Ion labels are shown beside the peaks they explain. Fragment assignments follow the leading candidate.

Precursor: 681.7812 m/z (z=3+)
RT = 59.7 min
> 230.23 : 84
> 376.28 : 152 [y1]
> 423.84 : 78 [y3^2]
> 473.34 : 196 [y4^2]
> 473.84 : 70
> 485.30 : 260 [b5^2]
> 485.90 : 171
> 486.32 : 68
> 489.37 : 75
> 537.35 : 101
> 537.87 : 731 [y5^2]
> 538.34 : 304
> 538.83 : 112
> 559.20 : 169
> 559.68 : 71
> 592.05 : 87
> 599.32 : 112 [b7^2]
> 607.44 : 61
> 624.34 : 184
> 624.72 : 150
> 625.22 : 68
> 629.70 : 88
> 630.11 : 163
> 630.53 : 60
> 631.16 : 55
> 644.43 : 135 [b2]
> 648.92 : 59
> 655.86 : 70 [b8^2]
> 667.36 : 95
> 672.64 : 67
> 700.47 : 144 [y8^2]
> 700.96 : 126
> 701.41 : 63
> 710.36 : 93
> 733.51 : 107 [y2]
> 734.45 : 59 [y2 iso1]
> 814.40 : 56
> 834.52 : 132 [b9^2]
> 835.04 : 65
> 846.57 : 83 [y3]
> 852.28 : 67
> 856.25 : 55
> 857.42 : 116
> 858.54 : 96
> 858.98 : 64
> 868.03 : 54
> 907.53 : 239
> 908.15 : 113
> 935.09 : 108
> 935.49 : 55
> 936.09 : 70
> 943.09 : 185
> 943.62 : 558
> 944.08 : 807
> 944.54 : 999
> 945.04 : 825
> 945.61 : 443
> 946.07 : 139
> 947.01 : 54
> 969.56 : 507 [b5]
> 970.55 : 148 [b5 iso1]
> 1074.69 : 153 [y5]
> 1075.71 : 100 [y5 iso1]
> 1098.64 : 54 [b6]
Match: [TMT6plex]-GK[TMT6plex]PLDEVLK[TMT6plex]K[TMT6plex] (high)
Molecular formula: C83[13C]16H171N17[15N]4O23
Error: -2.8 ppm
Matched intensity: 29%
Bonds covered: 6 of 9
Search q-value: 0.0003
Neutral mass: 2042.322 Da

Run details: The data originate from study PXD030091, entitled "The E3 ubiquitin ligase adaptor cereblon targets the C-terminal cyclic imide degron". Species in the dataset: Homo sapiens and Bos taurus. Conditions of this sample: material: eye lens; extract: tryptic peptides, high-pH reversed-phase fraction; fraction: 4. The proteins underwent trypsin digestion. Tandem mass spectra were obtained on Orbitrap Fusion Lumos by means of CID fragmentation. Fragments were measured at unit resolution, so match them within 0.5 m/z.